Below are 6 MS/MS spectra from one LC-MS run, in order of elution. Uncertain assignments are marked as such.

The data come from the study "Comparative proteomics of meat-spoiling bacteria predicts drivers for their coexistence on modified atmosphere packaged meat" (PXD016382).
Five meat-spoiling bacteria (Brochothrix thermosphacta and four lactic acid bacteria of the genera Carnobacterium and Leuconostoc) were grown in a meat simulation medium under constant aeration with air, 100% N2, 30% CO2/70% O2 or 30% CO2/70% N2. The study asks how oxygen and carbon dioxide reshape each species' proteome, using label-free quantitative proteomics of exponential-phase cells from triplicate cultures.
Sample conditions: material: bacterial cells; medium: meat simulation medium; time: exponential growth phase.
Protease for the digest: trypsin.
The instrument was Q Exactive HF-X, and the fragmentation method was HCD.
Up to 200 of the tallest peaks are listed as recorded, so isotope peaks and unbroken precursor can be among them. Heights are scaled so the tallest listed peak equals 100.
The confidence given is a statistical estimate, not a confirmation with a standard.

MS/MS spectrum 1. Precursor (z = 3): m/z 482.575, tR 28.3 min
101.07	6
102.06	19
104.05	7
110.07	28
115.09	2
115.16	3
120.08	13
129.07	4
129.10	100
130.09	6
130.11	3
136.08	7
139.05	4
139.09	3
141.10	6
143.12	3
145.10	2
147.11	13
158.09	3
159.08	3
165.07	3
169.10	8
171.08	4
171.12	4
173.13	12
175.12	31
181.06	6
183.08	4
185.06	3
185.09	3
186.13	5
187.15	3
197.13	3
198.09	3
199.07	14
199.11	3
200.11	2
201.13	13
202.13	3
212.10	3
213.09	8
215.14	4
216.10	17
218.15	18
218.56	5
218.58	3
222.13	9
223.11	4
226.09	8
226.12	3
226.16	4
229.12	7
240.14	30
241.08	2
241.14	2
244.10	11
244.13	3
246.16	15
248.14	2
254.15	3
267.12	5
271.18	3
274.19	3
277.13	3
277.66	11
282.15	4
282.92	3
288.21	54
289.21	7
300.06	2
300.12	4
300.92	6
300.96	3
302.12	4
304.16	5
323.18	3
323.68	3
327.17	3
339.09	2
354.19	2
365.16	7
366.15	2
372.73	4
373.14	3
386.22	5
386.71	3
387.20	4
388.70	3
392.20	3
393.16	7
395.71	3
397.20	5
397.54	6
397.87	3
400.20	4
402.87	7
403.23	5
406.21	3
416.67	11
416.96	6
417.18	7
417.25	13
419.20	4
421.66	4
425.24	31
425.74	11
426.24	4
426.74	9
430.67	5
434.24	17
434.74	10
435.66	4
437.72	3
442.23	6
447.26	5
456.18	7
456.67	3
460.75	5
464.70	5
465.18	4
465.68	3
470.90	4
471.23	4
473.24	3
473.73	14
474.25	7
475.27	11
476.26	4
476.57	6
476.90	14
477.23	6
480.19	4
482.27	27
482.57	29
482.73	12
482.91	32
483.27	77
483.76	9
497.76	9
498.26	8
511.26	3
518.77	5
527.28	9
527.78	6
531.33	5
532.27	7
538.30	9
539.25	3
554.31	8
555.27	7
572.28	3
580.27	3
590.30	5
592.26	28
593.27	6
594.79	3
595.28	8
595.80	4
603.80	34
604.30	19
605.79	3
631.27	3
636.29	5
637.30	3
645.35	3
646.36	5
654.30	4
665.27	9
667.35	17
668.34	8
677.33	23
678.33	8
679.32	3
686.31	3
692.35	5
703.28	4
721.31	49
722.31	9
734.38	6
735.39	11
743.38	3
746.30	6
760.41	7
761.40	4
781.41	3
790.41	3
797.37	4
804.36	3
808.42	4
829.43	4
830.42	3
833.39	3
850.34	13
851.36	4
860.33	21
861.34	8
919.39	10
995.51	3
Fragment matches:
175.12 y1
677.33 y6
475.27 y4
678.33 y6 isotope
136.08 Y immonium
104.05 M immonium
590.30 y5
636.29 b5-H2O
387.20 y7-H2O^2 isotope
654.30 b5
419.20 b7-NH3^2
637.30 b5-H2O isotope
406.21 b3
395.71 y7^2
386.71 y7-H2O^2
158.09 y1-NH3
572.28 y5-H2O
790.41 y7
274.19 y2
437.72 y8-NH3^2
Putative IDs:
1. KYNM[Oxidation]TLSDSNVR as its M+2 isotope (prob. 50%)

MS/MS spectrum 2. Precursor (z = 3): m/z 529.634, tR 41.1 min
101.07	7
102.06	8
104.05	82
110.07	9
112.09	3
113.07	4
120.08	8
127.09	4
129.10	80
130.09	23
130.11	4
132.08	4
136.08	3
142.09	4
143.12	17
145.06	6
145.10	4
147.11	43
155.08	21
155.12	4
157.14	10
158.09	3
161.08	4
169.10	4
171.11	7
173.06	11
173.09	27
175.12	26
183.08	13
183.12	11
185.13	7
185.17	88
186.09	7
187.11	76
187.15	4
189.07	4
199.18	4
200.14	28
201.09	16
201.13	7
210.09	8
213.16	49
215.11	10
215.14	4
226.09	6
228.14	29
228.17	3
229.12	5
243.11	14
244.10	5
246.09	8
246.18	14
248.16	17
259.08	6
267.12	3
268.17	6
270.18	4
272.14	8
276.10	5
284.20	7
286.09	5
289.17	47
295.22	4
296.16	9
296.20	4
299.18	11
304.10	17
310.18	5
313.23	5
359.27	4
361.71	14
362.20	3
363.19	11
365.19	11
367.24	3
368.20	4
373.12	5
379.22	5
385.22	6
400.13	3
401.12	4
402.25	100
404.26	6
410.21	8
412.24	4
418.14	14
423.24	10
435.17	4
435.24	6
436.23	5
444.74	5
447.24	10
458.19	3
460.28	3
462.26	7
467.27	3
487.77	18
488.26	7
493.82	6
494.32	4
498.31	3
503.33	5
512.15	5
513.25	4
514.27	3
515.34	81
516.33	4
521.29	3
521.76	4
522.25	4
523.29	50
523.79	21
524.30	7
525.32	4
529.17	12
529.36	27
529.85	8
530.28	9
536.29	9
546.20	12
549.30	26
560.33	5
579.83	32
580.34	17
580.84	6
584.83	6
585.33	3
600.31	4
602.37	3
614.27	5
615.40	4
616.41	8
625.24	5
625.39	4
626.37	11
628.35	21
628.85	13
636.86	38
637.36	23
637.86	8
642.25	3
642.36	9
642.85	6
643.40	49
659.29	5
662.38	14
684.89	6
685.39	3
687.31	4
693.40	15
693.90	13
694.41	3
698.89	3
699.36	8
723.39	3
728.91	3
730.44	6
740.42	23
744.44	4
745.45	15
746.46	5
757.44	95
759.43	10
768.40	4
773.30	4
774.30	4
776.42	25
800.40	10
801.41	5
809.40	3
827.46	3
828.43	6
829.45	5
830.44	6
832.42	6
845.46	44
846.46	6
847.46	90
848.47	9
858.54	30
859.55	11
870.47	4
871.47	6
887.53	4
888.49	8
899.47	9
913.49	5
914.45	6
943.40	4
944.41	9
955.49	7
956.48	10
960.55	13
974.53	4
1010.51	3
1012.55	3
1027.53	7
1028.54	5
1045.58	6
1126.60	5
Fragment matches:
129.10 y1-H2O
523.29 y9^2
147.11 y1
636.86 y11^2
579.83 y10^2
173.09 a2
130.09 y1-NH3
637.36 y11^2 isotope
628.35 y11-NH3^2
523.79 y9^2 isotope
487.77 y8^2
580.34 y10^2 isotope
201.09 b2
693.40 y12^2
246.18 y2
183.08 b2-H2O
693.90 y12^2 isotope
628.85 y11-NH3^2 isotope
296.16 b3-H2O
410.21 b4-H2O
637.86 y11^2 2nd isotope
102.06 a1
524.30 y9^2 2nd isotope
684.89 y12-NH3^2
1045.58 y9
580.84 y10^2 2nd isotope
130.11 y1-H2O isotope
974.53 y8
359.27 y3
685.39 y12-NH3^2 isotope
728.91 y13^2
112.09 R-NH3 immonium
228.17 y2-H2O
Putative IDs:
1. EALNLATNRDELVK as its M+1 isotope (prob. 99%)
Modified residues: none
Intensity explained: 22%

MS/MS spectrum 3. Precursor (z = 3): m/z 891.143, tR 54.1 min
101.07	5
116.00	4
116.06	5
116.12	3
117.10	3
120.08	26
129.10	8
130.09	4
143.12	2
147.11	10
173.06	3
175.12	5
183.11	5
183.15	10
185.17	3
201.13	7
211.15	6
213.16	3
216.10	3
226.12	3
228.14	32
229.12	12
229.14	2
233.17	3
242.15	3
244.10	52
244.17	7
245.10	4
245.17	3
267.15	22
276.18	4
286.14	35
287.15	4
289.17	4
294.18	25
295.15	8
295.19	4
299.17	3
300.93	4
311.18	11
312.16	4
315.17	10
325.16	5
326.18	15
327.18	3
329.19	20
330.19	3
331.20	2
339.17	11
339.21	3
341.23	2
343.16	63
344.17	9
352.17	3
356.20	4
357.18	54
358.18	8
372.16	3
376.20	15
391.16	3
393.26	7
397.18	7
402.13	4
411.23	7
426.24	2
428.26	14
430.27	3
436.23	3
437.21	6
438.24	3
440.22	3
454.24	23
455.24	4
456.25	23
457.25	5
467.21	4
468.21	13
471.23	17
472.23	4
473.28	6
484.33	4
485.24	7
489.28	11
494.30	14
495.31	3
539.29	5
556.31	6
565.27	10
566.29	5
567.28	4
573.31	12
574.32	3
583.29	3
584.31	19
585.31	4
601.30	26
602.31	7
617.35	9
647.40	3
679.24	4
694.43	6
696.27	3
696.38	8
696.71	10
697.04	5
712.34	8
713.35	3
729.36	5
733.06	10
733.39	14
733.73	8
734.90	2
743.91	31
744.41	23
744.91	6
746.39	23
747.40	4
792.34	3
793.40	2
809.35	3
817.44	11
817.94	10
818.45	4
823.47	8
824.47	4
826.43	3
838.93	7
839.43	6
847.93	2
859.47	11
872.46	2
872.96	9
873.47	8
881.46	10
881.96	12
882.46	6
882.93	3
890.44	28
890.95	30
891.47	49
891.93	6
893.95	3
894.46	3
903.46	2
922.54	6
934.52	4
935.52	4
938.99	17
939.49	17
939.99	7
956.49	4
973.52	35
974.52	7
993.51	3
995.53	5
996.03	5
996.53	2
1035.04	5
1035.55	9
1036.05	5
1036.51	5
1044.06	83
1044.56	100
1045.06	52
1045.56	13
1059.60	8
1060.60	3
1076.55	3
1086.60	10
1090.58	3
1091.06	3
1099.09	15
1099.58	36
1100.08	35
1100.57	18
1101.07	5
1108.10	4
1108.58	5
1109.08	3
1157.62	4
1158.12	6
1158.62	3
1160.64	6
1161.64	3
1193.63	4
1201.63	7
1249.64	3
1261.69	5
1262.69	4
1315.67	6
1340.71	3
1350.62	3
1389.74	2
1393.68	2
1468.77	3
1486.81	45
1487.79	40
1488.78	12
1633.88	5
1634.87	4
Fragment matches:
1044.56 y18^2 isotope
1044.06 y18^2
343.16 DGAV internal
357.18 b4
1045.06 y18^2 2nd isotope
244.10 DQ internal
1486.81 y13
1099.58 y19-NH3^2
286.14 b3
1100.08 y19-NH3^2 isotope
228.14 VQ internal
743.91 y13^2
120.08 F immonium
601.30 PIDQF internal
294.18 y2
456.25 b5
744.41 y13^2 isotope
454.24 QPID internal
329.19 a4
584.31 b6
1100.57 y19-NH3^2 2nd isotope
938.99 y16^2
939.49 y16^2 isotope
326.18 PID internal
1099.09 y19-H2O^2
428.26 a5
494.30 y4
1045.56 y18^2 3rd isotope
229.12 b2
339.17 b4-H2O
817.44 y14^2
147.11 y1
817.94 y14^2 isotope
183.15 PI-CO internal
872.96 y15-NH3^2
1035.55 y18-NH3^2
344.17 DGAV internal isotope
823.47 y7
358.18 b4 isotope
873.47 y15-NH3^2 isotope
1059.60 y9
129.10 y1-H2O
602.31 PIDQF internal isotope
393.26 y3
201.13 a2
939.99 y16^2 2nd isotope
744.91 y13^2 2nd isotope
556.31 a6
211.15 PI internal
694.43 y6
1160.64 y10
922.54 y8
1158.12 y20^2 isotope
1036.05 y18-NH3^2 isotope
457.25 b5 isotope
995.53 y17^2
996.03 y17^2 isotope
101.07 Q immonium
1261.69 y11
1633.88 y14
1101.07 y19-NH3^2 3rd isotope
585.31 b6 isotope
818.45 y14^2 2nd isotope
824.47 y7 isotope
1157.62 y20^2
567.28 b6-NH3
455.24 QPID internal isotope
245.10 DQ internal isotope
356.20 GAVQ internal
130.09 y1-NH3
287.15 b3 isotope
295.19 y2 isotope
1262.69 y11 isotope
495.31 y4 isotope
1060.60 y9 isotope
226.12 QP internal
330.19 a4 isotope
173.06 DG internal
327.18 PID internal isotope
1161.64 y10 isotope
299.17 AVQ internal
391.16 DQF internal
1158.62 y20^2 2nd isotope
438.24 b5-H2O
996.53 y17^2 2nd isotope
229.14 VQ internal isotope
872.46 y15-H2O^2
734.90 y13-H2O^2
Putative IDs:
1. IDGAVQPIDQFPQTTHVESITVFK as its M+1 isotope (prob. 99%)
Modified residues: none
Intensity explained: 62%

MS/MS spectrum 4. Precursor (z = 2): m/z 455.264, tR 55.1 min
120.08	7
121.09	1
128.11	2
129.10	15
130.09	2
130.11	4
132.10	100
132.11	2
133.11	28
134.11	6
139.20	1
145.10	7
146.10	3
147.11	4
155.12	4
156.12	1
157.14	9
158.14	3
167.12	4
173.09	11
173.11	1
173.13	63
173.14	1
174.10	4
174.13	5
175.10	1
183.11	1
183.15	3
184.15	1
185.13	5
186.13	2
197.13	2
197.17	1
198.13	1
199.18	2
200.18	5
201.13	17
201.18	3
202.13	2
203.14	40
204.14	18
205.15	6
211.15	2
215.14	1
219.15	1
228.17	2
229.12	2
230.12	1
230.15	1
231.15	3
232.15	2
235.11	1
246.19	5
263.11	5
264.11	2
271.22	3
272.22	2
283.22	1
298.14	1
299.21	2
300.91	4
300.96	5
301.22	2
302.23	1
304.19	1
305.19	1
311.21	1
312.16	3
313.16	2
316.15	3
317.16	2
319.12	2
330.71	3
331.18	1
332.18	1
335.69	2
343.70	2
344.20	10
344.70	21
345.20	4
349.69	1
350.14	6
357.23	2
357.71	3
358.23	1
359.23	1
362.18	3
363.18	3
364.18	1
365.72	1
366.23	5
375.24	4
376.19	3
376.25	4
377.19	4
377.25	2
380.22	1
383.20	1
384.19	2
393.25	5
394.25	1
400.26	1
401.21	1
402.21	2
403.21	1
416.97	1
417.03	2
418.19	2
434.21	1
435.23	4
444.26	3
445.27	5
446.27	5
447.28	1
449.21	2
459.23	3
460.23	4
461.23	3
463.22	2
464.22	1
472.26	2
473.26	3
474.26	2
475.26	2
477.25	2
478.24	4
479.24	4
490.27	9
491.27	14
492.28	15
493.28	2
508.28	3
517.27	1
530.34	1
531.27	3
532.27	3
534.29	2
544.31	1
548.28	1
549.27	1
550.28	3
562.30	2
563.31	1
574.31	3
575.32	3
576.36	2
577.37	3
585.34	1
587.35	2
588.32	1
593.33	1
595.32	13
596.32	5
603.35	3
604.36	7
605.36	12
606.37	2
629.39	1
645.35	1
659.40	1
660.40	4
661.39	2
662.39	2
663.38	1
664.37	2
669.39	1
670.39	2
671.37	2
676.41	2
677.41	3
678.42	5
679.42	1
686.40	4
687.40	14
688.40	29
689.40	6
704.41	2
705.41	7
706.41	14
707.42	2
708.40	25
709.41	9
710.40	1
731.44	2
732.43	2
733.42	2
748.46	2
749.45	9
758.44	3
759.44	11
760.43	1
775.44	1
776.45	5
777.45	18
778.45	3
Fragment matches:
173.13 a2
708.40 y6
201.13 b2
129.10 y1-H2O
595.32 y5
709.41 y6 isotope
490.27 y4-H2O
120.08 F immonium
350.14 SDF internal
596.32 y5 isotope
393.25 y3
246.19 y2
174.13 a2 isotope
130.11 y1-H2O isotope
147.11 y1
375.24 y3-H2O
316.15 LSD internal
362.18 DFV internal
508.28 y4
228.17 y2-H2O
463.22 LSDF internal
449.21 SDFV internal
202.13 b2 isotope
130.09 y1-NH3
317.16 LSD internal isotope
298.14 LSD-H2O internal
121.09 F immonium isotope
464.22 LSDF internal isotope
394.25 y3 isotope
183.11 b2-H2O
Putative IDs:
1. SLLSDFVK as its M+1 isotope (prob. 95%)
Modified residues: none
Intensity explained: 23%
Source protein: Glycine--tRNA ligase beta subunit (glyS, A0ABM9UZX7)
Taxon: Leuconostoc gasicomitatum

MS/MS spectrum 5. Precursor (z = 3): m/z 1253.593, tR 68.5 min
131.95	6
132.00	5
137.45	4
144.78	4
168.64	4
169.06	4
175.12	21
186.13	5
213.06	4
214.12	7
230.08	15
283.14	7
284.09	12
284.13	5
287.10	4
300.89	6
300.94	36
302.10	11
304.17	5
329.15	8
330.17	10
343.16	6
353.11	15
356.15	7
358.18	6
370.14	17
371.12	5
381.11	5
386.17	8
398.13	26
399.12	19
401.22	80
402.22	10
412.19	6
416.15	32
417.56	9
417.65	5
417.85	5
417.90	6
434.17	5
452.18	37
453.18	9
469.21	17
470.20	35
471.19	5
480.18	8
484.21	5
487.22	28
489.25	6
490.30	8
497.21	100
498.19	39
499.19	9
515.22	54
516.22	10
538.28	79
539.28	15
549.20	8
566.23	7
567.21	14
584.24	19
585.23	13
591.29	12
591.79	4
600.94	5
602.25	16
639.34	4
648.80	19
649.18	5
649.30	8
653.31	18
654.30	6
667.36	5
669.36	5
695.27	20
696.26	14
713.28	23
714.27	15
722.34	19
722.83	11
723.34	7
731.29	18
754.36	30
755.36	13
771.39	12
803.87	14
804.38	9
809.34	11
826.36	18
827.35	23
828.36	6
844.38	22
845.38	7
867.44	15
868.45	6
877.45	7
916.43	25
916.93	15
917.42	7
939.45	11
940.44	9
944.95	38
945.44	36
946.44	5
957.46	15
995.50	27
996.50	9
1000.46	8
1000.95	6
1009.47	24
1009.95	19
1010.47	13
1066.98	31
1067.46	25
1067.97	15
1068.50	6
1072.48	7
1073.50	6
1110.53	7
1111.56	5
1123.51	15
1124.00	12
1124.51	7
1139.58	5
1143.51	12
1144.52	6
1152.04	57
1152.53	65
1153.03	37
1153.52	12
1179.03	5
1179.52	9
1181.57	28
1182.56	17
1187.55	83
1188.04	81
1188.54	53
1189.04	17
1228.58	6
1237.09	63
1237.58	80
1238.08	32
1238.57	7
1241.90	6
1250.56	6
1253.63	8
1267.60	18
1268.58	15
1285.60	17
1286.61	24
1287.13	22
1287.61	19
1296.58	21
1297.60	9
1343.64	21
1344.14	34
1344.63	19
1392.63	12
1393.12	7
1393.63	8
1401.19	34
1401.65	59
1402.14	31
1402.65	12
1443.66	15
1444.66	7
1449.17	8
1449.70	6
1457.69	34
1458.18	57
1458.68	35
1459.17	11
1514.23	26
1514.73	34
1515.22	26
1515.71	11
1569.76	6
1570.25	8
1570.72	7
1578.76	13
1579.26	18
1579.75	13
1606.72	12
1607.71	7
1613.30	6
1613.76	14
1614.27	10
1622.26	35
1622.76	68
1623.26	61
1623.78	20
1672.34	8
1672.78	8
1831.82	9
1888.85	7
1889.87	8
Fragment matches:
497.21 b5-H2O
1187.55 y21^2
1237.58 y22^2 isotope
401.22 y3
538.28 y4
1622.76 y29^2 isotope
1152.53 y20^2 isotope
1237.09 y22^2
1623.26 y29^2 2nd isotope
1152.04 y20^2
1458.18 y26^2 isotope
515.22 b5
498.19 b5-NH3
944.95 y16^2
1153.03 y20^2 2nd isotope
1622.26 y29^2
1458.68 y26^2 2nd isotope
1457.69 y26^2
1344.14 y24^2 isotope
1514.73 y27^2 isotope
1238.08 y22^2 2nd isotope
416.15 b4
1066.98 y18^2
754.36 y6
1181.57 y10
487.22 a5
995.50 y8
1514.23 y27^2
398.13 b4-H2O
1515.22 y27^2 2nd isotope
916.43 y15^2
1286.61 y23^2
1009.47 y17^2
827.35 b8-NH3
713.28 b7-H2O
844.38 b8
1343.64 y24^2
175.12 y1
1296.58 y11
1623.78 y29^2 3rd isotope
722.34 y12^2
648.80 y11^2
584.24 b6-H2O
399.12 b4-NH3
826.36 b8-H2O
731.29 b7
1267.60 b12-H2O
1579.26 y28^2 isotope
653.31 y5
1285.60 b12
602.25 b6
230.08 DN internal
916.93 y15^2 isotope
957.46 b9
539.28 y4 isotope
867.44 y7
1268.58 b12-NH3
1123.51 y19^2
1443.66 y12
714.27 b7-NH3
1613.76 y29-NH3^2
803.87 y13^2
1578.76 y28^2
755.36 y6 isotope
1579.75 y28^2 2nd isotope
585.23 b6-NH3
591.29 y10^2
284.09 b3-H2O
1143.51 y20-NH3^2
1392.63 y25-NH3^2
1606.72 y13
939.45 b9-H2O
302.10 b3
1459.17 y26^2 3rd isotope
722.83 y12^2 isotope
516.22 b5 isotope
402.22 y3 isotope
330.17 SEL internal
1614.27 y29-NH3^2 isotope
996.50 y8 isotope
1297.60 y11 isotope
940.44 b9-NH3
499.19 b5-NH3 isotope
804.38 y13^2 isotope
1831.82 y15
1000.46 y17-H2O^2
649.30 y11^2 isotope
1393.63 y25-NH3^2 2nd isotope
1889.87 y16 isotope
329.15 DNV internal
1449.17 y26-NH3^2
1607.71 y13 isotope
214.12 NV internal
1888.85 y16
1393.12 y25-NH3^2 isotope
283.14 GPQ internal
845.38 b8 isotope
1444.66 y12 isotope
1110.53 y9
1072.48 b10
723.34 y12^2 2nd isotope
868.45 y7 isotope
828.36 b8-NH3 isotope
1613.30 y29-H2O^2
1000.95 y17-H2O^2 isotope
489.25 y8-H2O^2
343.16 LDN internal
1228.58 y22-NH3^2
1569.76 y28-H2O^2
186.13 NV-CO internal
1179.03 y21-NH3^2
304.17 y2
284.13 EGP internal
287.10 GDN internal
591.79 y10^2 isotope
169.06 b2-H2O
Putative IDs:
1. EGDNVSELLDNVVAGLDEGPQYFDADQLTDHPER as its M+1 isotope (prob. 99%)
Modified residues: none
Intensity explained: 70%

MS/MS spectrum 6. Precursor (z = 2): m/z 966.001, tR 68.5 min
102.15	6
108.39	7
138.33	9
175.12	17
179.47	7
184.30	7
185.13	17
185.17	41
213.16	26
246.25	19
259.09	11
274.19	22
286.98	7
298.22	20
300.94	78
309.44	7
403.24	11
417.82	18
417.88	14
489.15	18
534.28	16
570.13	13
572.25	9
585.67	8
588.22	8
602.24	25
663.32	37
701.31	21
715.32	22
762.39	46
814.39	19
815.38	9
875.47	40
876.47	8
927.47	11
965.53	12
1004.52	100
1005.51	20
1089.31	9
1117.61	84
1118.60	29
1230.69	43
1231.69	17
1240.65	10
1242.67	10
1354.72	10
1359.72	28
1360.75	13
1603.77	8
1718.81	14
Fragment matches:
1004.52 y8
1117.61 y9
762.39 y6
1230.69 y10
185.17 a2
875.47 y7
663.32 y5
1359.72 y11
213.16 b2
274.19 y2
701.31 b6
814.39 b7
489.15 DDEE internal
1231.69 y10 isotope
175.12 y1
534.28 y4
927.47 b8
259.09 EE internal
403.24 y3
876.47 y7 isotope
Putative IDs:
1. LVDDEELIELVEMEVR (prob. 99%)
Modified residues: none
Intensity explained: 58%